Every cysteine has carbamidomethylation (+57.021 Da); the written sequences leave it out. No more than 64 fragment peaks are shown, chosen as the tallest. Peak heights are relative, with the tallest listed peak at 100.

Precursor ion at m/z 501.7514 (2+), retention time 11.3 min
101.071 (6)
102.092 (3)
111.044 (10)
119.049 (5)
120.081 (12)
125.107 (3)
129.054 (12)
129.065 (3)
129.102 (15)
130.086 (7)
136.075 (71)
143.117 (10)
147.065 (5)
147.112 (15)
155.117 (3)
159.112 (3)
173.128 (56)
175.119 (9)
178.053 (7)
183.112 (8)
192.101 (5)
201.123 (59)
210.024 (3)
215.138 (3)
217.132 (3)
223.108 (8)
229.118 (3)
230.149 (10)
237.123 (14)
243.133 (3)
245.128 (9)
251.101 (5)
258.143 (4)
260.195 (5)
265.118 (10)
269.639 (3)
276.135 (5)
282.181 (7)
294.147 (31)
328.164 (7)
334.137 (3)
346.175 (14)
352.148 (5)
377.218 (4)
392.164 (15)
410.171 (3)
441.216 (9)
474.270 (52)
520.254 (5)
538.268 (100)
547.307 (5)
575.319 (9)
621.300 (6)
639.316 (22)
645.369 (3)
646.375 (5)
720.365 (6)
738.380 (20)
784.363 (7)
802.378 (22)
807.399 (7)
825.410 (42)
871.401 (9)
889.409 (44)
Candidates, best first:
  ISYTPFM[Oxidation]K, probability 0.99
Modifications: oxidation on M7 | Calculated mass: 1001.4892 Da | Mass error: -1.0 ppm | Explained intensity: 83% | Bonds covered: 7 of 7 | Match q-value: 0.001 | Taxon: Dictyostelium discoideum | Observed mass: 1001.488 Da | Order not fixed by the main ion series: none
Interpreted peaks:
F immonium 120.081
y1-H2O 129.102
y1-NH3 130.086
Y immonium 136.075
y1 147.112
a2 173.128
b2-H2O 183.112
b2 201.123
int. PF-CO 217.132
int. SY-CO 223.108
y2-CH4SO 230.149
int. YT-CO 237.123
int. PF 245.128
int. SY 251.101
int. YT 265.118
y4²⁺ 269.639
y2-H2O 276.135
y2 294.147
int. SYT-H2O 334.137
b3-H2O 346.175
int. SYT 352.148
y3-CH4SO 377.218
int. PFM[Oxidation] 392.164
y3 441.216
y4-CH4SO 474.270
y4-H2O 520.254
y4 538.268
y5-CH4SO 575.319
y5-H2O 621.300
y5 639.316
y6-CH4SO 738.380
y6-H2O 784.363
y6 802.378
y7-CH4SO 825.410
y7-H2O 871.401
y7 889.409

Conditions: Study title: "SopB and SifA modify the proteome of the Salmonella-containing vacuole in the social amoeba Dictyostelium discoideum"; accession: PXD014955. Species in the dataset: Dictyostelium discoideum and Salmonella enterica subsp. enterica serovar Typhimurium str. 14028S. Conditions of this sample: fraction: gel slice 1. Digestion protease: trypsin. The instrument in this experiment was Q Exactive; ions were fragmented by HCD.